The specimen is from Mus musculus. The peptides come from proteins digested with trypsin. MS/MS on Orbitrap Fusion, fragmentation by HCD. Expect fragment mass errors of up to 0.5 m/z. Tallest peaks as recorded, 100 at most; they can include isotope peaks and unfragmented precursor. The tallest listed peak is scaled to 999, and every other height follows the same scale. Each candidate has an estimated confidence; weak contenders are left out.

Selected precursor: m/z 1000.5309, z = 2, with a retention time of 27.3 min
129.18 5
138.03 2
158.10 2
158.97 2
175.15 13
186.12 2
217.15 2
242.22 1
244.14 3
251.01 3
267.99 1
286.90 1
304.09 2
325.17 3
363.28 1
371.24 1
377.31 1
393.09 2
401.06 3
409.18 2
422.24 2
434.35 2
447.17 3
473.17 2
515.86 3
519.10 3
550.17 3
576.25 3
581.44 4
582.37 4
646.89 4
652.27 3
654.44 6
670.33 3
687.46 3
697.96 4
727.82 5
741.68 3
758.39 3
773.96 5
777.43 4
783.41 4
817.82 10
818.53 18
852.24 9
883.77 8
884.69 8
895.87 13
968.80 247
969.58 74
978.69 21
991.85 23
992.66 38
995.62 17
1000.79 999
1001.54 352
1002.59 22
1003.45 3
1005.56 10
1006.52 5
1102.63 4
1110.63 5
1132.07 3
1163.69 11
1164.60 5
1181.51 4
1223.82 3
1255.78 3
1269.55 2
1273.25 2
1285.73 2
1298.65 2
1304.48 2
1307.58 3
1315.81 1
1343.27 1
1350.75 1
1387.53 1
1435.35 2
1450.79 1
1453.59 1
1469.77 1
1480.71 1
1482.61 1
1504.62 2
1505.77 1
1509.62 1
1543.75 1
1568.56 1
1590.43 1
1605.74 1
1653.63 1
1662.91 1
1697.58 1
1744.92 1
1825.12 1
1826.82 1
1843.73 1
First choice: IHDLALRADYEIASKER
Assignment confidence: high, 99%
Alternatives: none
Chemical formula: C87H142N26O28; Monoisotopic mass: 1999.0487 Da; Explained intensity: 5%; Source protein: Putative RNA-binding protein Luc7-like 1 (Luc7l, Q9CYI4); Protein positions: 62-78; Organism: Mus musculus; Neutral mass: 1999.047 Da; Order not shown by the fragments: I1-D3, L4-D9, Y10-E16
Fragment matches: 175.15 y1+; 995.62 y8+; 817.82 y14++; 1005.56 b9+; 978.69 y8-NH3+; 1163.69 y10-H2O+; 991.85 p-H2O++; 1006.52 b9+ iso1